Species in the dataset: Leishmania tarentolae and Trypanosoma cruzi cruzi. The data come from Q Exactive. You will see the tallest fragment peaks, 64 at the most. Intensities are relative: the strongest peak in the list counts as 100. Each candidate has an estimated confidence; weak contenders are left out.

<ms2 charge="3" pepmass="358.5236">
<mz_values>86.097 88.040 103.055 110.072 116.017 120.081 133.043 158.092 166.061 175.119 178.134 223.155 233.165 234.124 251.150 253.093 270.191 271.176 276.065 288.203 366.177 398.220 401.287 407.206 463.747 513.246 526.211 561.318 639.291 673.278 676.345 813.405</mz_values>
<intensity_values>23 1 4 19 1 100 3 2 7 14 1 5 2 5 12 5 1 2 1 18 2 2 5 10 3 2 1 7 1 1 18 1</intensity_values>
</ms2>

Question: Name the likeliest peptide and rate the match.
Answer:
1. FLHDC(cam)LIR (99%)

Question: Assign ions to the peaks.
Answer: 86.097 immonium L/I | 88.040 immonium D | 110.072 immonium H | 120.081 immonium F | 133.043 immonium C(cam) | 158.092 y1-NH3+ | 175.119 y1+ | 223.155 internal LH-CO | 233.165 a2+ | 251.150 internal LH | 253.093 internal HD | 270.191 y2-H2O+ | 271.176 y2-NH3+ | 276.065 internal DC(cam) | 288.203 y2+ | 366.177 internal LHD | 398.220 b3+ | 401.287 y3+ | 407.206 y6++ | 463.747 y7++ | 513.246 b4+ | 526.211 internal LHDC(cam) | 561.318 y4+ | 673.278 b5+ | 676.345 y5+ | 813.405 y6+

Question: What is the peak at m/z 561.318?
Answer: The ion at m/z 561.318 is y4+, corresponding to the last 4 residues (CLIR), charge 1+.

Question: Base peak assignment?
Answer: m/z 120.081, ion immonium F, the immonium ion of phenylalanine.

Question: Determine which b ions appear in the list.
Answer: b3, b4 and b5.

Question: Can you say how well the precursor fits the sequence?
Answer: +0.2 ppm, based on a calculated m/z of 358.5235.